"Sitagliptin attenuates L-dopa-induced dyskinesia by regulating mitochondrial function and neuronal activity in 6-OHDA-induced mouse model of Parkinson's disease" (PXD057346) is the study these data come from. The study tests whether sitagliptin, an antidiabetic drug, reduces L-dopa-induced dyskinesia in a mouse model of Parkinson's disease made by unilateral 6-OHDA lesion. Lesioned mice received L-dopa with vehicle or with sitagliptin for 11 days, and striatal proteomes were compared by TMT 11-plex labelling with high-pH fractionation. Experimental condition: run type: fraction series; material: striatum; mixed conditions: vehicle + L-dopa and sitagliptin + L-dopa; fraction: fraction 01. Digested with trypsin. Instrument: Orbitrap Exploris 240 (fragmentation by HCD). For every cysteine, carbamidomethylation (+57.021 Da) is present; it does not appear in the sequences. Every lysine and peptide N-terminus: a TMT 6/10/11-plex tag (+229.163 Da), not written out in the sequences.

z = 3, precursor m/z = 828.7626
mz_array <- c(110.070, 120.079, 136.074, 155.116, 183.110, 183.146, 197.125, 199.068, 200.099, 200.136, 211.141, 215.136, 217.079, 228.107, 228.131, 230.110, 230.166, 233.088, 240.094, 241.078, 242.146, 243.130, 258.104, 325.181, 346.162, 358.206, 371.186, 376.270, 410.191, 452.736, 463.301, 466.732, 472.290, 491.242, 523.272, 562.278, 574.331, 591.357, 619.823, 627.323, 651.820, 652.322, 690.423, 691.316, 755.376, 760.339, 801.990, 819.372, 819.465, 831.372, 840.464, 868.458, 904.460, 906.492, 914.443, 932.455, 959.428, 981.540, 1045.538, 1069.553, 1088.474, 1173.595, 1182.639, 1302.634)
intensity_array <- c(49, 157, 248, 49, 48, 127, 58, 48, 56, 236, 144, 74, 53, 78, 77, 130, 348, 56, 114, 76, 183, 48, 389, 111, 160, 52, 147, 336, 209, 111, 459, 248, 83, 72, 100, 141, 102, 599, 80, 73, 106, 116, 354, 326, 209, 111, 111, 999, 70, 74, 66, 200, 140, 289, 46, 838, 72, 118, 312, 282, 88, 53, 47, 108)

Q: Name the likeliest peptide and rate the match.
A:
  NM[Oxidation]AEQIIQEIYSQ[Deamidated]VQSK	0.99

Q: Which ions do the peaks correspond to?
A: b_5 819.372 | b_6 932.455 | y_3 591.357 | y_2 463.301 | int(EQ) 258.104 | y_4 690.423 | intact tag 230.166 | y_1 376.270 | b_4 691.316 | b_7 1045.538 | y_6 906.492 | y_7 1069.553 | imm(Y) 136.074 | int(VQ-CO) 200.136 | b_5-CH4SO 755.376 | b_6-CH4SO 868.458 | int(QI) 242.146 | int(EQI) 371.186 | b_3 562.278 | a_6 904.460 | int(EQ-CO) 230.110 | b_7-CH4SO 981.540 | int(EQ-H2O) 240.094 | b_9 1302.634 | y_3-NH3 574.331 | int(VQ) 228.131 | int(EI-CO) 215.136 | b_4-CH4SO 627.323 | b_2 491.242 | y_5 819.465 | int(SQ[Deamidated]) 217.079 | b_8 1173.595 | int(SQ[Deamidated]-H2O) 199.068 | int(EI) 243.130 | y_8 1182.639 | b_6-H2O 914.443

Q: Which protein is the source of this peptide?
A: Transketolase (Tkt, P40142), residues 265 to 281.

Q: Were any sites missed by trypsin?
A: No missed cleavages.

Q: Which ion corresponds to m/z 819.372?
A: m/z 819.372: b_5, the first 5 residues (NMAEQ), charge 1+.